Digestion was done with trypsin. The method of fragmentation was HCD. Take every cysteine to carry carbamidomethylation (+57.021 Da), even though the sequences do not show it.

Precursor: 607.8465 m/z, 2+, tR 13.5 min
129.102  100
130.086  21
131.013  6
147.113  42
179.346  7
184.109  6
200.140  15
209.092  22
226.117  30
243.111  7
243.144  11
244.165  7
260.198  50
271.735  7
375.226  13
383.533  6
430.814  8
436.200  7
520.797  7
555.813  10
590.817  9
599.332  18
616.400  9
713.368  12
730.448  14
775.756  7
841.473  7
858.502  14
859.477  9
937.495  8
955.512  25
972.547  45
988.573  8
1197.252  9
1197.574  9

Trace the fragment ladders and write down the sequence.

Taking the precursor at m/z 607.8465 with its charge of 2+, we get a neutral mass of 1213.678 Da.

The y ions, taken from the C-terminus, build up from water plus a proton (19.018):
y1 147.113: +128.095 = K
y2 260.198: +113.085 = L/I
y3 375.226: +115.028 = D
y5 616.400: +241.174 = a gap, perhaps K + L/I
y6 730.448: +114.048 = N
y7 858.502: +128.054 = Q
y8 972.547: +114.045 = N
Remainder from the last y ion to MH+: 242.14 = a gap, perhaps E + L/I, or K + N

b series, reading in from the N-terminus, initial value a proton (1.007):
b2 243.144: +242.137 = a gap, perhaps E + L/I, or K + N
b? 955.512: +712.368 = a stretch of undetermined residues
Subtract the last b ion from the whole peptide (MH+, less water): 241.16 = a gap, perhaps K + L/I

The steps fix (242.137 Da)NQN(241.174 Da)DLK, where a mass stands for residues that they leave open. I and L are not distinguished.

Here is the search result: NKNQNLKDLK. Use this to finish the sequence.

242.137: NK, 242.138 by calculation
241.174: LK, 241.179 by calculation
Total: 1213.678 Da calculated, 1213.678 Da from the precursor.

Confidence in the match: 99%
Peaks accounted for:
y1-18 129.102
y1-17 130.086
y1 147.113
b2-17 226.117
int(NQ) 243.111
b2 243.144
y2 260.198
y3 375.226
precursor-17^2 599.332
y5 616.400
y6 730.448
y7-17 841.473
y7 858.502
b8-18 937.495
b8 955.512
y8 972.547